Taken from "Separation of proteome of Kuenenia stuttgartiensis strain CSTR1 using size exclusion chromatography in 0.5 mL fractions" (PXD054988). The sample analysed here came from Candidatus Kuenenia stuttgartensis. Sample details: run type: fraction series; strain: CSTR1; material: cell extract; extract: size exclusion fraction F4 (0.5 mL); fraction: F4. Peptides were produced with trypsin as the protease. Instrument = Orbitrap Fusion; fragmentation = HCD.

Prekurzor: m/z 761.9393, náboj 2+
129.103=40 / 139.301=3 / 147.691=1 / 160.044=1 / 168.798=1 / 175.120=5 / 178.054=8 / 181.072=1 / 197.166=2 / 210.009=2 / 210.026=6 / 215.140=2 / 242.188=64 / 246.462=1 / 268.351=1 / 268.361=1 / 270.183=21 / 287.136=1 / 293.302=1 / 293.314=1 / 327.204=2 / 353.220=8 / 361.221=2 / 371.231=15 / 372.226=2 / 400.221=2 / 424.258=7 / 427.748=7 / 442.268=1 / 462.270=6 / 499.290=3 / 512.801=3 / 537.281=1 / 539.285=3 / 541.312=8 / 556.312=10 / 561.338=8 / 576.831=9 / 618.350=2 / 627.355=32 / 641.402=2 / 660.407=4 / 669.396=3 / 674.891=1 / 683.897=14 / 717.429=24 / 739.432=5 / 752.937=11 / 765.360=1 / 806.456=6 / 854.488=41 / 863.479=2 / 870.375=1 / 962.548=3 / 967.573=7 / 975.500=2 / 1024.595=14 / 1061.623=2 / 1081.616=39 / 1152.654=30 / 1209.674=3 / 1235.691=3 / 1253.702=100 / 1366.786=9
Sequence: (+57.02)-VITAGGIHGVVTSVR (55%) / another sequence or form (45%)
Neutral mass: 1521.864 Da
Annotation: a1 at 129.10, y1 at 175.12, internal IT at 215.14, a2 at 242.19, b2 at 270.18, internal TAGG at 287.14, b3-H2O at 353.22, y3 at 361.22, b3 at 371.23, b4-H2O at 424.26, y8 2+ at 427.75, b4 at 442.27, y4 at 462.27, b5 at 499.29, y10 2+ at 512.80, y11 2+ at 541.31, b6 at 556.31, y5 at 561.34, y12 2+ at 576.83, y13-H2O 2+ at 618.35, y13 2+ at 627.36, a7 at 641.40, y6 at 660.41, b7 at 669.40, b14 2+ at 674.89, y14 2+ at 683.90, y7 at 717.43, p-H2O 2+ at 752.94, b8 at 806.46, y8 at 854.49, b9 at 863.48, b10 at 962.55, y9 at 967.57, y10 at 1024.60, b11 at 1061.62, y11 at 1081.62, y12 at 1152.65, y13-H2O at 1235.69, y13 at 1253.70, y14 at 1366.79